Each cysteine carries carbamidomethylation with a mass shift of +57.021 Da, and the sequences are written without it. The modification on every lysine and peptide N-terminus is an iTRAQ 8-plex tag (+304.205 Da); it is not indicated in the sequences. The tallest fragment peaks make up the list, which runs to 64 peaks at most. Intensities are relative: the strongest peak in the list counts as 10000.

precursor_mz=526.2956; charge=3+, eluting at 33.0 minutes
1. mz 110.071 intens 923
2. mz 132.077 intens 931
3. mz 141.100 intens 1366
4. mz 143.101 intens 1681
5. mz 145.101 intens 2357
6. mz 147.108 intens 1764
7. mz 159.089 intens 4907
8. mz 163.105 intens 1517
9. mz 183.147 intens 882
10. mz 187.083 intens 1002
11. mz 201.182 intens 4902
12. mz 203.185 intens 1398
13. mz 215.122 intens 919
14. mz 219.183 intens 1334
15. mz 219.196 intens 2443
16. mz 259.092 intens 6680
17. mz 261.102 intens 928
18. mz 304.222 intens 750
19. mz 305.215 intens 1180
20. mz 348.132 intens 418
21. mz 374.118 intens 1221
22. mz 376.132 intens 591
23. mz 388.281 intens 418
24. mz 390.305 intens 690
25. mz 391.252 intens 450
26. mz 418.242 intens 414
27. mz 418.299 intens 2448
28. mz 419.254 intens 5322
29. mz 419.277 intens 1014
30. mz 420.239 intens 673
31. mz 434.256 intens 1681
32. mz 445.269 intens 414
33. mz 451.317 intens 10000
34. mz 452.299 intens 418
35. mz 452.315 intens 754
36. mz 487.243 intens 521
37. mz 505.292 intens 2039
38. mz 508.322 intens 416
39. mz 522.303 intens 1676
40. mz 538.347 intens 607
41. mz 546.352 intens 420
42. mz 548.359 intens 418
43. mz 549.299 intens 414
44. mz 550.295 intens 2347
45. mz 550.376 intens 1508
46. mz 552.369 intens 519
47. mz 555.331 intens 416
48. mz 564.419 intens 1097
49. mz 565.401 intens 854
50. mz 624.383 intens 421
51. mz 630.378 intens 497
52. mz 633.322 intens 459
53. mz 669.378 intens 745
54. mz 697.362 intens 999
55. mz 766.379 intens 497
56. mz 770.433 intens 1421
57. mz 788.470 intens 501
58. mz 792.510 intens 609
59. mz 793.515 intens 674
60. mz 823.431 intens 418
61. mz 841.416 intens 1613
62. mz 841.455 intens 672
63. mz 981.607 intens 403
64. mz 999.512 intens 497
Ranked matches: {"NMFSGWVK": "99%"}
PTMs: only the fixed ones | Elemental formula: C59[13C]14H113N17[15N]2O17S | Precursor error: -2.7 ppm | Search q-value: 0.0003 | Order not fixed by the main ion series: S4-G5, W6-V7
Matched peaks: imm W at 159.09; b1 at 419.25; y1 at 451.32; y6-18^2 at 505.29; a2 at 522.30; b2 at 550.30; b3 at 697.36; b4-18 at 766.38; b5 at 841.42

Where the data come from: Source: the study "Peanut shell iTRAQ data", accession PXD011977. The origin of the sample is Arachis hypogaea. Experimental condition: run type: fraction series; material: shell; extract: high-pH reversed-phase peptide fraction; itraq channels: mixed treatment conditions. Proteins were proteolysed with trypsin. Note that the instrument was TripleTOF 5600.